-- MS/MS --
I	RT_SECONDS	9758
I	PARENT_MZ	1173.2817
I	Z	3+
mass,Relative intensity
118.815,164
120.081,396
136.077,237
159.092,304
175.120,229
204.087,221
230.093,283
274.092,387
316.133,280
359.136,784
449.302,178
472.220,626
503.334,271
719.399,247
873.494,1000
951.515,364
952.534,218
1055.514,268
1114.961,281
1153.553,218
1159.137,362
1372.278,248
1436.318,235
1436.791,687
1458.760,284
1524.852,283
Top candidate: (carb)-WELLQQM(ox)NVGTRPINLEPIFQGYIDSLKR
Est. probability: 0.40
Peak assignments:
ion	m/z
y1	175.120
y4	503.334
y12	1436.791
y20^2+	1159.137
b1	230.093
b2	359.136
b3	472.220
y25-NH3^2+	1458.760
immonium F	120.081
immonium Y	136.077
immonium W	159.092

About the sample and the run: Origin (species): Homo sapiens. Conditions of this sample: material: urine; method: Orbitrap Exploris 480, FAIMS 3 compensation voltages, 180 min gradient. The digest was prepared with trypsin. The fragments were produced by HCD.